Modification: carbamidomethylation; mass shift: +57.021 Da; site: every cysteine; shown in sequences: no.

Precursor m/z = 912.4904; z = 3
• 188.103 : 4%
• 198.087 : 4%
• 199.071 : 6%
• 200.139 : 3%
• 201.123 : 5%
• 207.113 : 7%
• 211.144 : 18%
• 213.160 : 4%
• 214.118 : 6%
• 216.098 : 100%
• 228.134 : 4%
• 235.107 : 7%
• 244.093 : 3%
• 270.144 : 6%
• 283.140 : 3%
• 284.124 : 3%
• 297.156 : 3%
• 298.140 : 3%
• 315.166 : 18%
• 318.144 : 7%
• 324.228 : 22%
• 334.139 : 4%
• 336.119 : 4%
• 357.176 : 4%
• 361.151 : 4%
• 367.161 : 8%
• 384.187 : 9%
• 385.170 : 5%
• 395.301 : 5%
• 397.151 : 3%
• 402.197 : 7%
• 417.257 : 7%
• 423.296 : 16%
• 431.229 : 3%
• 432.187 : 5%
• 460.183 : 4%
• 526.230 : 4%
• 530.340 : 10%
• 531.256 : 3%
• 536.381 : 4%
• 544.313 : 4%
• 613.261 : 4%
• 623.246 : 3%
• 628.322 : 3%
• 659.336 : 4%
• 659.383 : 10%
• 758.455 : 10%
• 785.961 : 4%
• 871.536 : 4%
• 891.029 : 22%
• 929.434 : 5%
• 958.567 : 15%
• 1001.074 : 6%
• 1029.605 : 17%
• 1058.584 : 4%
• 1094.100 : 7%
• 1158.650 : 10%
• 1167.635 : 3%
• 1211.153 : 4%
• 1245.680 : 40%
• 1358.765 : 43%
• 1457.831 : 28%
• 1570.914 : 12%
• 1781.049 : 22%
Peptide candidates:
1. TNVSFADGYPLLVISEASLVELNKR - 99%
PTMs: none; Formula: C123H199N31O39; Backbone bonds with an ion: 19 of 24; Neutral mass: 2734.449 Da; Order not shown by the fragments: T1-N2, G8-Y9, P10-L11, N23-R25
Fragment assignments: a2 188.103; b2-H2O 198.087; b2-NH3 199.071; int. LN-CO 200.139; int. IS 201.123; int. SF-CO 207.113; int. PL 211.144; int. LV 213.160; int. NV 214.118; b2 216.098; int. LN 228.134; int. SF 235.107; int. ADG 244.093; b3-H2O 297.156; b3-NH3 298.140; b3 315.166; int. GYP 318.144; int. PLL 324.228; int. FAD 334.139; int. DGY 336.119; int. ELN 357.176; b4-H2O 384.187; b4-NH3 385.170; b4 402.197; y3 417.257; int. PLLV 423.296; int. GYPL 431.229; y4 530.340; b5-H2O 531.256; int. PLLVI 536.381; y5 659.383; y6 758.455; y14^2 785.961; y7 871.536; y16^2 891.029; y8 958.567; y18^2 1001.074; y9 1029.605; y19^2 1058.584; y20^2 1094.100; y10 1158.650; y21^2 1167.635; y22^2 1211.153; y11 1245.680; y12 1358.765; y13 1457.831; y14 1570.914; y16 1781.049

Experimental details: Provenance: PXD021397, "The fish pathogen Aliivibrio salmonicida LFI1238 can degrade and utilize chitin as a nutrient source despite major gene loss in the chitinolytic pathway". The sample under study is from Aliivibrio salmonicida LFI1238. Recorded for this sample: strain: LFI1238; medium: minimal medium with 1% beta-chitin as sole carbon source; time: mid-exponential phase. Digestion: trypsin. Acquired on Q Exactive with HCD.